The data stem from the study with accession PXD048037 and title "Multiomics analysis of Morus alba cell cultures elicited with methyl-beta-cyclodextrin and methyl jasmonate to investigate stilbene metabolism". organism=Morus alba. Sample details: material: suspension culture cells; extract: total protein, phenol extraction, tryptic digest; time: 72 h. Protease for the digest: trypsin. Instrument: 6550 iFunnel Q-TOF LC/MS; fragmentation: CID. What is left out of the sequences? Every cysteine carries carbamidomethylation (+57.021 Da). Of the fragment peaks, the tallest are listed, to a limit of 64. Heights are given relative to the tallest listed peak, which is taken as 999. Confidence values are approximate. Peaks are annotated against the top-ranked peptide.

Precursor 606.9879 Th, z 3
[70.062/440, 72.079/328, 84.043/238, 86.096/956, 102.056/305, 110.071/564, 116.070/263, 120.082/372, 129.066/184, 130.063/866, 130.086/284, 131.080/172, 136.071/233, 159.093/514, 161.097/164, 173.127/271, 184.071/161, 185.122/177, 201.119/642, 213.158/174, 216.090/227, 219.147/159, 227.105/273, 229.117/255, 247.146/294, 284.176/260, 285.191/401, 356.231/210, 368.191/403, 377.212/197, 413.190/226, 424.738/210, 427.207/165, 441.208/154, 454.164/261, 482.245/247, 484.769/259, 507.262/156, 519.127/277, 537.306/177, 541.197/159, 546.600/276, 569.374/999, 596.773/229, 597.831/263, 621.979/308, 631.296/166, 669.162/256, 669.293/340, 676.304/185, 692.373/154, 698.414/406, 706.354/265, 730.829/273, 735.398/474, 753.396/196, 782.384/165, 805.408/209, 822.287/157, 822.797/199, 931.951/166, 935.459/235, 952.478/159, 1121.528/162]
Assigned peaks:
m/z 70.062: imm P
m/z 72.079: imm V
m/z 84.043: imm E-H2O
m/z 86.096: imm L/I
m/z 102.056: imm E
m/z 110.071: imm H
m/z 159.093: imm W
m/z 285.191: y5 2+
m/z 356.231: y3-NH3
m/z 569.374: y5
m/z 692.373: b7
m/z 698.414: y6
m/z 935.459: b9
m/z 1121.528: b10
Suggested sequence: (ac)-AGIGHITQDWEPVVVR, 90%
PTMs: acetylation on the N-terminus; Precursor mass error: -0.3 ppm